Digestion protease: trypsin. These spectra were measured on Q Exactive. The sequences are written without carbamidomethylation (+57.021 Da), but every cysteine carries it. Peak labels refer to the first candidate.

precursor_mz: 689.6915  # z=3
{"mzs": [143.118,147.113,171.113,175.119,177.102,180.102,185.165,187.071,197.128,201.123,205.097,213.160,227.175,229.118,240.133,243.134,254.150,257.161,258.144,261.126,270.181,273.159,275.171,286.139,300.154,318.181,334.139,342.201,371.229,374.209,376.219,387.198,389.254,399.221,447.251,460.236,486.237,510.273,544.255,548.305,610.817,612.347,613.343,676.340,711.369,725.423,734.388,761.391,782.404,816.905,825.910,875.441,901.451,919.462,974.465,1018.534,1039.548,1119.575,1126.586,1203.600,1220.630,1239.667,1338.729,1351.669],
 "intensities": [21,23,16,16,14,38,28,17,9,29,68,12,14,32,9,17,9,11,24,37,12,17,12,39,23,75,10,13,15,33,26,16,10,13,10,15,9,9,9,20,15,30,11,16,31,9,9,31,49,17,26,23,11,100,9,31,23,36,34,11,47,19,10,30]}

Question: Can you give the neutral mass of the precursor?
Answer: 2066.053 Da, which is the difference m/z − 1.00728 multiplied by 3.

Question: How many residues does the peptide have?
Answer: 19 residues in total.

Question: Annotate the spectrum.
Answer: 143.118 [internal GI-CO], 147.113 [y1], 171.113 [internal GI], 177.102 [a2], 180.102 [y3-NH3++], 185.165 [internal IV-CO], 187.071 [internal EG], 201.123 [internal TV], 205.097 [b2], 213.160 [internal IV], 229.118 [internal VE], 257.161 [y2-H2O], 258.144 [y2-NH3], 270.181 [internal GIV], 275.171 [y2], 286.139 [internal VEG], 300.154 [internal EGL], 318.181 [b3], 342.201 [internal IVE], 376.219 [y3], 399.221 [internal GIVE], 447.251 [y4], 460.236 [y8++], 548.305 [y5], 610.817 [y11++], 676.340 [y12++], 711.369 [y6], 761.391 [y14++], 782.404 [y7], 816.905 [y15-H2O++], 825.910 [y15++], 875.441 [y16++], 901.451 [y8-H2O], 919.462 [y8], 1018.534 [y9], 1119.575 [y10], 1203.600 [y11-NH3], 1220.630 [y11], 1351.669 [y12]

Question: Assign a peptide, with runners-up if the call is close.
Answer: {"FGIVEGLMTTVHAYTATQK": "firm"}
Probably mixed in: LM(+15.99)LLLEVISGEQLPKPDR (3+, m/z 689.72): 175.119 [y1], 261.126 [b2], 374.209 [b3], 387.198 [y3], 612.347 [y5], 1039.548 [y9], 1126.586 [y10], 1239.667 [y11], 1338.729 [y12]